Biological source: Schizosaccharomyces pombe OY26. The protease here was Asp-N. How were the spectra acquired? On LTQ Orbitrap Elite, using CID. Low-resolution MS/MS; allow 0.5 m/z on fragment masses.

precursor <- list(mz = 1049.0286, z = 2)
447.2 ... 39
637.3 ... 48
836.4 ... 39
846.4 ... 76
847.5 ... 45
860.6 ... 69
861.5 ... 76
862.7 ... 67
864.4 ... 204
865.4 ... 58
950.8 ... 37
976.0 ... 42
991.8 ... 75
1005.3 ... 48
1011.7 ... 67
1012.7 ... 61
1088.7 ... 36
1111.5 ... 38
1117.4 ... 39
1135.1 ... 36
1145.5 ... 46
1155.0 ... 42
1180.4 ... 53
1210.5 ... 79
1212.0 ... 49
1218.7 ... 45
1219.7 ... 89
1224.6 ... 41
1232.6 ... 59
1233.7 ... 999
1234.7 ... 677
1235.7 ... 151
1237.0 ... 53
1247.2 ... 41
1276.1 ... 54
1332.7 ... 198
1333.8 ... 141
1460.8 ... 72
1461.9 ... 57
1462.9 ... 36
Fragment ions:
861.5 → y(8)
1233.7 → y(11)
1332.7 → y(12)
1460.8 → y(13)
860.6 → y(15)²⁺
637.3 → b(5)
864.4 → b(7)
846.4 → b(7)-H2O
1218.7 → b(10)-H2O
1219.7 → b(10)-NH3
836.4 → a(7)
865.4 → b(7) M+1
1234.7 → y(11) M+1
1333.8 → y(12) M+1
1461.9 → y(13) M+1
Best candidate: DYVC[Carbamidomethyl]VKVPQFSWTRLAGA, 90%
Formula: C96H145N25O26S; Error: -4.1 ppm; Matched intensity: 68%; Backbone bonds with an ion: 5 of 17; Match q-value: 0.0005; Species: Schizosaccharomyces pombe; Measured neutral mass: 2096.043 Da